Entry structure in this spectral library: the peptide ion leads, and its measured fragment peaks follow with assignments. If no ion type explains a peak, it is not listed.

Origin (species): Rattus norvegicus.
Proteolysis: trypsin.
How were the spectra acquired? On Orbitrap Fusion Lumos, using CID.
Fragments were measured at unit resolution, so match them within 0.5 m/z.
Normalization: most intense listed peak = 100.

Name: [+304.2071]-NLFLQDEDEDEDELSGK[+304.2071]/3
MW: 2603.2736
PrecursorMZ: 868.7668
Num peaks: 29
419.26 8 b1
451.30 24 y1
508.38 94 y2
509.35 24 y2 isotope
532.38 13 b2
577.35 10 y3-H2O
595.36 100 y3
596.40 34 y3 isotope
679.41 29 b3
680.36 12 b3 isotope
708.48 28 y4
709.44 9 y4 isotope
792.51 24 b4
793.49 13 b4 isotope
827.02 7 b11++
884.53 8 b12++
920.57 33 b5
921.60 21 b5 isotope
940.21 9 b13-H2O++
949.22 75 b13++
952.53 8 y6
1005.79 62 b14++
1035.49 13 b6
1040.21 14 b15-H2O++
1049.28 75 b15++
1164.61 12 b7
1165.63 7 b7 isotope
1408.71 13 b9
1409.68 11 b9 isotope
P(correct): 0.99

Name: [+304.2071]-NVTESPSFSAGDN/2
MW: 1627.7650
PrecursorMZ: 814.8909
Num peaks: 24
305.13 8 y3
376.20 9 y4
463.18 29 y5
518.34 17 b2
610.20 9 y6
619.35 9 b3
748.43 100 b4
749.37 26 b4 isotope
776.23 7 y8-H2O
794.30 56 y8
795.34 10 y8 isotope
805.93 22 prec-H2O++
835.45 72 b5
836.44 9 b5 isotope
863.40 6 y9-H2O
881.37 83 y9
882.38 15 y9 isotope
1010.27 8 y10
1019.54 13 b7
1111.43 14 y11
1166.59 59 b8
1167.63 13 b8 isotope
1253.61 20 b9
1324.67 22 b10
P(correct): 0.99